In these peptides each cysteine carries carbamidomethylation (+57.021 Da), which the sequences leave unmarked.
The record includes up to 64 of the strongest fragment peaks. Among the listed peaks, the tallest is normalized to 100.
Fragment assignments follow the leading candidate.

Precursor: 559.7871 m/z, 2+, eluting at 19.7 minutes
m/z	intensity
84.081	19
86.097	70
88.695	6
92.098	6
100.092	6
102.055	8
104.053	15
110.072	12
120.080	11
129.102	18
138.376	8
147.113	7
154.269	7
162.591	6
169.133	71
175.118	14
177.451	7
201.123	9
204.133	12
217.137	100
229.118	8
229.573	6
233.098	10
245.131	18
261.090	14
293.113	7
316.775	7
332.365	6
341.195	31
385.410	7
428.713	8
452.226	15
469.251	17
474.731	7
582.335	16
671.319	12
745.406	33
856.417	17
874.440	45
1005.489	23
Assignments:
y1 +K	147.113
y2 +G	204.133
y3 +H	341.195
y4 +Q	469.251
y5 +I	582.335
y6 +Y	745.406
y7 +E	874.440
y8 +M	1005.489
b2 +IM	245.131
y1-H2O	129.102
y4-NH3	452.226
a2	217.137
int. ME	261.090
int. EY	293.113
imm(K-NH3)	84.081
imm(L/I)	86.097
imm(E)	102.055
imm(M)	104.053
imm(H)	110.072
Candidate peptides:
  IMEYIQHGK: very strong
Molecular formula: C50H79N13O14S; Calculated monoisotopic mass: 1117.5590 Da; Intensity explained: 67%; Bonds covered: 8 of 8; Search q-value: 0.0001; Protein: Aldehyde dehydrogenase (ASPBRDRAFT_194438, A0A1L9UPC5); Species: Aspergillus brasiliensis; Measured neutral mass: 1117.560 Da; Stretches of unproven order: none

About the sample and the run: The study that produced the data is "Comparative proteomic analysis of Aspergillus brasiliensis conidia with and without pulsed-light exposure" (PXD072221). Source species: Aspergillus brasiliensis CBS 101740. Experimental condition: strain: CBS 101740; material: conidia; treatment: pulsed light; dose: 1.24 J/cm2. Proteolysis was carried out with trypsin. MS/MS acquired on Q Exactive HF.